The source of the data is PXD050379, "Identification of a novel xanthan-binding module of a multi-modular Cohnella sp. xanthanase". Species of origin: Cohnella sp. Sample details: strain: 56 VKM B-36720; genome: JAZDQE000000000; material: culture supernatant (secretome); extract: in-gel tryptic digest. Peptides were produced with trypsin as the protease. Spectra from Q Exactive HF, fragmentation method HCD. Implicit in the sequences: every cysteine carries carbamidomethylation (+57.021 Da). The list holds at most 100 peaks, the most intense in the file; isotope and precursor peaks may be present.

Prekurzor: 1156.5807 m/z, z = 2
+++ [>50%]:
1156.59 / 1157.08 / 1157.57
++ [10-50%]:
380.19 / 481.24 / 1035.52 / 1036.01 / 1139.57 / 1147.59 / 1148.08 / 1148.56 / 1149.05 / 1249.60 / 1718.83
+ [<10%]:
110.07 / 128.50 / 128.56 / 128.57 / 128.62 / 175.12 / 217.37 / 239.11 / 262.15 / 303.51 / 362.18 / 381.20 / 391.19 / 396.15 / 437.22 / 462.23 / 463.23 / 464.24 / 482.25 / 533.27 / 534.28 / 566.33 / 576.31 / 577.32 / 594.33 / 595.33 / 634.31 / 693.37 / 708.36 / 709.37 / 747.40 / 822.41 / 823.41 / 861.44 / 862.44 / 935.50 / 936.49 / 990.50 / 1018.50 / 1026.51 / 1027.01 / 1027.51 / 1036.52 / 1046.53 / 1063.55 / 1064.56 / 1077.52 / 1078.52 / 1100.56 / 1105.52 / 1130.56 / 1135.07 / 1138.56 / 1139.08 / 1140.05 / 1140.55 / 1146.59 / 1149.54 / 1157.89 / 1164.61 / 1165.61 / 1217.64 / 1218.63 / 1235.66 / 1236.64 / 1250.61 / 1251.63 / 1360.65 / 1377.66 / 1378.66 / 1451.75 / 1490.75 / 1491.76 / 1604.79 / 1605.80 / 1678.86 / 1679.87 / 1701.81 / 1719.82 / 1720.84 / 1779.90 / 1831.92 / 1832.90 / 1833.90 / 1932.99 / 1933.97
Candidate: LEHTINNLQTASENLTAAESR (high, 99%)
Mods: none
Chemical formula: C95H158N30O37
Monoisotopic mass: 2311.1404 Da
Intensity explained: 88%
Bonds covered: 19 of 20
From protein: Flagellin (KB449_35815, A0ABT6TU15)
Measured neutral mass: 2311.147 Da
Order not fixed by the main ion series: L1-E2
Matched peaks:
- 175.12: y1
- 262.15: y2
- 391.19: y3
- 462.23: y4
- 533.27: y5
- 634.31: y6
- 747.40: y7
- 861.44: y8
- 990.50: y9
- 1077.52: y10
- 1148.56: y11
- 1249.60: y12
- 1377.66: y13
- 1490.75: y14
- 1604.79: y15
- 1718.83: y16
- 1831.92: y17
- 1932.99: y18
- 1035.52: y19²⁺
- 380.19: b3
- 481.24: b4
- 594.33: b5
- 708.36: b6
- 822.41: b7
- 935.50: b8
- 1063.55: b9
- 1164.61: b10
- 1235.66: b11
- 1678.86: b15
- 1779.90: b16
- 1130.56: y11-H2O
- 1360.65: y13-NH3
- 1701.81: y16-NH3
- 1026.51: y19-H2O²⁺
- 1027.01: y19-NH3²⁺
- 362.18: b3-H2O
- 576.31: b5-H2O
- 1046.53: b9-NH3
- 1146.59: b10-H2O
- 1217.64: b11-H2O
- 1832.90: b17-H2O
- 566.33: a5
- 1147.59: precursor-H2O²⁺
- 1148.08: precursor-NH3²⁺
- 1156.59: precursor²⁺
- 239.11: internal HT
- 110.07: imm. H
- 381.20: b3 iso1
- 482.25: b4 iso1
- 534.28: y5 iso1
- 595.33: b5 iso1
- 709.37: b6 iso1
- 823.41: b7 iso1
- 862.44: y8 iso1
- 936.49: b8 iso1
- 1027.51: y19-NH3²⁺ iso1
- 1036.01: y19²⁺ iso1
- 1036.52: y19²⁺ iso2
- 1064.56: b9 iso1
- 1078.52: y10 iso1
- 1157.08: precursor²⁺ iso1
- 1157.57: precursor²⁺ iso2
- 1165.61: b10 iso1
- 1218.63: b11-H2O iso1
- 1250.61: y12 iso1
- 1378.66: y13 iso1
- 1491.76: y14 iso1
- 1605.80: y15 iso1
- 1679.87: b15 iso1
- 1719.82: y16 iso1
- 1720.84: y16 iso2
- 1833.90: b17-H2O iso1